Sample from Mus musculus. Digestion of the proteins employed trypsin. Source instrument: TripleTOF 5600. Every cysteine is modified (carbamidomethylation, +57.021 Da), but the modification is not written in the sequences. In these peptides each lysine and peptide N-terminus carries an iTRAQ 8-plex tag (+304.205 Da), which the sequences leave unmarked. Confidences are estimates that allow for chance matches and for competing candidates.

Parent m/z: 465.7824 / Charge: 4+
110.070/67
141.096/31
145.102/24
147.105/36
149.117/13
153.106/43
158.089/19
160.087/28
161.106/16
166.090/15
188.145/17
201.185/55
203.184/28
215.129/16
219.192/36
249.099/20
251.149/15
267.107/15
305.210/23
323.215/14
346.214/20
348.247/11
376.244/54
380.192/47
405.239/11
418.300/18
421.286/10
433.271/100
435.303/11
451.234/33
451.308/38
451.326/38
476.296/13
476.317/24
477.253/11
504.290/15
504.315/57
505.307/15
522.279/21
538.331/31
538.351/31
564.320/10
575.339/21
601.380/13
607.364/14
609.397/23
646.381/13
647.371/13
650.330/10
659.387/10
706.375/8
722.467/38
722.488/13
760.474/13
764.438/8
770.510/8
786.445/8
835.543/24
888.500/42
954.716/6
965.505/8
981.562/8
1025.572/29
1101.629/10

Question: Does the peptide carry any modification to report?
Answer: No, nothing to report.

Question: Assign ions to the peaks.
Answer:
451.326: y1 +K
538.351: y2 +S
609.397: y3 +A
722.467: y4 +L
835.543: y5 +L
376.244: b1 +A
433.271: b2 +G
504.315: b3 +A
575.339: b4 +A
646.381: b5 +A
888.500: b7 +LE
1025.572: b8 +H
504.290: b8-H2O 2+
476.317: a3
380.192: int(LEH)
110.070: imm H
305.210: cleaved tag

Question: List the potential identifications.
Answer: AGAAALEHLLASK, 0.99

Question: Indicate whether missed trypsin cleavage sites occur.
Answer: No site was missed.

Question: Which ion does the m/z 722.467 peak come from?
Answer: m/z 722.467 is assigned as y4, that is, the last 4 residues (LASK), charge 1+.